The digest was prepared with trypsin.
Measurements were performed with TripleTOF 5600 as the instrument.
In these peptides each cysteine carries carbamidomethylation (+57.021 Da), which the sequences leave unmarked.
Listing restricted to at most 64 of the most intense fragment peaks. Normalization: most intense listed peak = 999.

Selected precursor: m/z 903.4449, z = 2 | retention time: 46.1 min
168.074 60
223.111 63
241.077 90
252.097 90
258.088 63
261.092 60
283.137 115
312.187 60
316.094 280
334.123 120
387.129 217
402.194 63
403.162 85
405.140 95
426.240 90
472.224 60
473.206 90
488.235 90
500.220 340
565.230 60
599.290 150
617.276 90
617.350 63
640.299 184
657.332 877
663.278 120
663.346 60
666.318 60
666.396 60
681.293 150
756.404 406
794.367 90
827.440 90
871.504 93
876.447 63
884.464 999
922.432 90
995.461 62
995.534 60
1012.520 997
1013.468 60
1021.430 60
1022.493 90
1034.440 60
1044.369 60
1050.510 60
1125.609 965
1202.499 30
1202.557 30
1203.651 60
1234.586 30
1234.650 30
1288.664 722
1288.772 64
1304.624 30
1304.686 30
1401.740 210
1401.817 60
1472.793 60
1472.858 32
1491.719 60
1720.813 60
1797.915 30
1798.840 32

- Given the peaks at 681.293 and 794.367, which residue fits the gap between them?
  The separation is 113.074, consistent with leucine or isoleucine (L/I) at residue mass 113.084.

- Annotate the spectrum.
  316.094 → b_3-18
387.129 → b_4-18
405.140 → b_4
472.224 → y_4-17
500.220 → b_5-18
640.299 → y_6-17
657.332 → y_6
663.278 → b_6-18
681.293 → b_6
756.404 → y_7
794.367 → b_7
827.440 → y_8
884.464 → y_9
922.432 → b_8
1012.520 → y_10
1050.510 → b_10
1125.609 → y_11
1288.664 → y_12
1401.740 → y_13
1472.793 → y_14

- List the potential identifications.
  * EGM(ox)ALYLQGAVPANAER: 99%